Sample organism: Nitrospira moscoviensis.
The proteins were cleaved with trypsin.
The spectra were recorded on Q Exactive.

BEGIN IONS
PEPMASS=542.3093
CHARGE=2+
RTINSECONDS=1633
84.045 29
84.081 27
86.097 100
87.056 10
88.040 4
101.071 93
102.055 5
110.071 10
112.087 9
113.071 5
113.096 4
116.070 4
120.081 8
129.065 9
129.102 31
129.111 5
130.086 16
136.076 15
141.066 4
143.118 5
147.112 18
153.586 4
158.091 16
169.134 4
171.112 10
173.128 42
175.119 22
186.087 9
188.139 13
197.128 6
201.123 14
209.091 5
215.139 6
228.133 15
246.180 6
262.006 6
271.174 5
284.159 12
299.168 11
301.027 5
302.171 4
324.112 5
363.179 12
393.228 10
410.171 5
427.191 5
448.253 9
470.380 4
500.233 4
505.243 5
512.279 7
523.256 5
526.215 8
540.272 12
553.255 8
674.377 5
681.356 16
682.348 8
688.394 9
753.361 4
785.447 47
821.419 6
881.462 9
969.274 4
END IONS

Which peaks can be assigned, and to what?
147.112 y1 | 246.180 y2 | 688.394 y7 | 785.447 y8 | 393.228 y8(2+) | 171.112 b2 | 299.168 b3 | 129.102 y1-18 | 130.086 y1-17 | 448.253 y9-18(2+) | 821.419 b9-17 | 143.118 a2 | 271.174 a3 | 427.191 int PGGTN | 540.272 int PGGTNL | 84.045 Imm-Q-17 | 84.081 Imm-K-17 | 86.097 Imm-L/I | 87.056 Imm-N | 101.071 Imm-Q

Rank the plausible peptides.
* IGQPGGTNLVK [99%]